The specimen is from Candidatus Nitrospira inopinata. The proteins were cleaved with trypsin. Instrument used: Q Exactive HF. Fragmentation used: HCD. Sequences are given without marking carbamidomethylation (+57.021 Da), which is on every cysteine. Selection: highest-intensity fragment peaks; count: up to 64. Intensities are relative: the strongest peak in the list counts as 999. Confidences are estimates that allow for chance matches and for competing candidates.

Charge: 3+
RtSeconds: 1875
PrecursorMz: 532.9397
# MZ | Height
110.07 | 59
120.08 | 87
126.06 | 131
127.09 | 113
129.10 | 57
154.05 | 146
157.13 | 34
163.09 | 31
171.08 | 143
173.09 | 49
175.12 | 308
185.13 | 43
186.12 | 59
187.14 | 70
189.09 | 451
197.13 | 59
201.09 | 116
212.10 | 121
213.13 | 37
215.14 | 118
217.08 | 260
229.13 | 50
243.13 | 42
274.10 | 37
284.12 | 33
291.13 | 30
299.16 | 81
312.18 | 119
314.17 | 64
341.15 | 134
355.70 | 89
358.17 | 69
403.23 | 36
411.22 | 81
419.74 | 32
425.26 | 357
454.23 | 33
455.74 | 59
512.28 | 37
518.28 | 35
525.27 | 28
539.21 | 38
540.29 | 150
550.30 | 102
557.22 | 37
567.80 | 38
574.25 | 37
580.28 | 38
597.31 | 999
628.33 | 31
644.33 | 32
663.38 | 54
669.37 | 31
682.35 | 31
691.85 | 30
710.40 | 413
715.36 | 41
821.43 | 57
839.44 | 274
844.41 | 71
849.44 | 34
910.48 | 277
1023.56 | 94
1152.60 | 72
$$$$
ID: SEGK[+43.0058]ELAEIGDLHR, 0.85
Modifications: carbamylation on K4
Chemical formula: C66H109N21O25
Calculated monoisotopic mass: 1595.7903 Da
Error: +4.3 ppm
Explained intensity: 73%
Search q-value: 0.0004
Taxon: Candidatus Nitrospira
Annotated peaks:
immonium H	110.07
internal LA-CO	157.13
internal AE-CO	173.09
y(1)	175.12
internal LA	185.13
a(2)	189.09
internal AE	201.09
y(3)++	213.13
internal EL-CO	215.14
b(2)	217.08
internal GK[+43.0058]	229.13
internal EL	243.13
b(3)	274.10
y(5)++	299.16
y(2)	312.18
internal ELA	314.17
y(6)++	355.70
internal EGK[+43.0058]	358.17
y(7)-H2O++	411.22
y(3)	425.26
y(8)++	455.74
y(9)++	512.28
y(4)	540.29
b(5)-NH3	557.22
y(10)-H2O++	567.80
b(5)	574.25
y(5)-NH3	580.28
y(5)	597.31
y(12)-NH3++	682.35
y(6)	710.40
y(7)-H2O	821.43
y(7)	839.44
y(8)	910.48
y(9)	1023.56
y(10)	1152.60